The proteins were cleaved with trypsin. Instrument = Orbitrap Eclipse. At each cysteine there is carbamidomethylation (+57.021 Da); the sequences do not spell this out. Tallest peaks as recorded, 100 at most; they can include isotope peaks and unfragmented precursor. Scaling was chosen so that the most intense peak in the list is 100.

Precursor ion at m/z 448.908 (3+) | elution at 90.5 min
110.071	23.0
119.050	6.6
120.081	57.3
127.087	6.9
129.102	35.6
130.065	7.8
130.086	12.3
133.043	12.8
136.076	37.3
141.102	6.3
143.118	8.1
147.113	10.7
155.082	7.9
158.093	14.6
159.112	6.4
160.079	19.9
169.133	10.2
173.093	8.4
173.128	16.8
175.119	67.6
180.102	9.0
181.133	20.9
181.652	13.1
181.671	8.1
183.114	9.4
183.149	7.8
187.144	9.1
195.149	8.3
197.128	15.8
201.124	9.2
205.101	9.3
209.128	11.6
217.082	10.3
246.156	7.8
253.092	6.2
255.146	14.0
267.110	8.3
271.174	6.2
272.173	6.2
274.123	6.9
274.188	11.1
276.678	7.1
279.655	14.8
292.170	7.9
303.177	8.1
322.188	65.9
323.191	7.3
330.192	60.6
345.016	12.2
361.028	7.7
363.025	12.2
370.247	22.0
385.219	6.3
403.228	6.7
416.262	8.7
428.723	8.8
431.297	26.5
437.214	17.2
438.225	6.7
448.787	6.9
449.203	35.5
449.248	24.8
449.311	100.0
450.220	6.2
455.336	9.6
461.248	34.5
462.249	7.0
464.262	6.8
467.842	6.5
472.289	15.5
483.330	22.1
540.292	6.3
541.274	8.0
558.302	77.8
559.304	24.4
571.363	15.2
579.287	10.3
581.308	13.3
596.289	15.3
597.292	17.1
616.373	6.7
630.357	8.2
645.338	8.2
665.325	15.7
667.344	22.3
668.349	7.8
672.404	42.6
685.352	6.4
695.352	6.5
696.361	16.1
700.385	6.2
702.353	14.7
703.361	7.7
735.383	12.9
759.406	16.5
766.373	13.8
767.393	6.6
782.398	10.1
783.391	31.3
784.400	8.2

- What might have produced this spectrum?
  KVAALCGSPSQAR (very strong, 99%)

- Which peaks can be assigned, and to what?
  {"175.119": "y1 +R", "246.156": "y2 +A", "461.248": "y4 +SQ", "558.302": "y5 +P", "279.655": "y5(2+)", "645.338": "y6 +S", "702.353": "y7 +G", "370.247": "b4", "483.330": "b5 +L", "322.188": "b6(2+) +C", "700.385": "b7 +G", "158.093": "y1-NH3", "540.292": "y5-H2O", "541.274": "y5-NH3", "141.102": "b3-H2O(2+)", "455.336": "a5", "133.043": "immonium C(cam)", "462.249": "y4 iso1", "559.304": "y5 iso1", "703.361": "y7 iso1"}

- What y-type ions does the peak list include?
  y1, y2, y4, y5, y6 and y7.

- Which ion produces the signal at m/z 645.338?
  m/z 645.338 is identified as y6, representing the last 6 residues (SPSQAR), charge 1+.

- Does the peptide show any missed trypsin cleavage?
  missed=1; after K1.